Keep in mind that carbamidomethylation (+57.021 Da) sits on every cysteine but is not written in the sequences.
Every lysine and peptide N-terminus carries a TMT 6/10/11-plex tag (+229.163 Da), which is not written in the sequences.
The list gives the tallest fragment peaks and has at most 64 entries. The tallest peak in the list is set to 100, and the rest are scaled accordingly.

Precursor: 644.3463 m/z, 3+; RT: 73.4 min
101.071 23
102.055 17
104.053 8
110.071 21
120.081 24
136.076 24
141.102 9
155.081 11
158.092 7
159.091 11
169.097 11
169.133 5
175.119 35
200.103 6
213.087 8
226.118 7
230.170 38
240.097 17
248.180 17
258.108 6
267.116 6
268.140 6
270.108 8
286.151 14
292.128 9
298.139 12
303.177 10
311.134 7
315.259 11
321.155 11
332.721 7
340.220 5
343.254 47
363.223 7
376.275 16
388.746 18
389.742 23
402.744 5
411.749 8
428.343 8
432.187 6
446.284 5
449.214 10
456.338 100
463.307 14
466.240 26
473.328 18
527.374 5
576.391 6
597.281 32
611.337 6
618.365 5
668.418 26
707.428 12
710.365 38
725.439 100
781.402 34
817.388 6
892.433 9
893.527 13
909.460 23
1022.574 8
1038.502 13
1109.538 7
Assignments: 101.071 = imm. Q | 102.055 = imm. E | 104.053 = imm. M | 136.076 = imm. Y | 141.102 = int(PA-CO) | 155.081 = int(GP) | 158.092 = y1-NH3 | 169.097 = int(PA) | 175.119 = y1 | 200.103 = int(QA) | 213.087 = int(PD) | 226.118 = int(GPA) | 230.170 = tag ion | 240.097 = int(EQ-H2O) | 258.108 = int(EQ) | 270.108 = int(PDG) | 286.151 = y2-NH3 | 292.128 = int(YQ) | 298.139 = int(PAE) | 303.177 = y2 | 315.259 = a1 | 343.254 = b1 | 428.343 = a2 | 449.214 = y3-NH3 | 456.338 = b2 | 466.240 = y3 | 597.281 = y4 | 668.418 = b4 | 707.428 = b5-H2O | 710.365 = y5 | 725.439 = b5 | 781.402 = y6 | 892.433 = y7-NH3 | 893.527 = b7 | 909.460 = y7 | 1022.574 = b8 | 1038.502 = y8 | 1109.538 = y9
Peptide: LIPDGPAEQALMYQR
Est. probability: 0.99
Formula: C83[13C]4H140N21[15N]O25S | Precursor mass error: -0.8 ppm | Share of listed intensity explained: 75% | Bonds covered: 13 of 14 | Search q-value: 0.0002 | Residues the ladder does not order: P3-D4

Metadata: The sample was taken from Oreochromis niloticus niloticus. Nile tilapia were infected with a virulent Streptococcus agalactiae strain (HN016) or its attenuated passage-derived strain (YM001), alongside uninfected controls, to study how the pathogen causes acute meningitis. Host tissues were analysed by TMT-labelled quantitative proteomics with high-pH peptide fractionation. Sample conditions: fraction: 10. Enzyme: trypsin. Spectra were acquired by HCD fragmentation; the instrument was Q Exactive.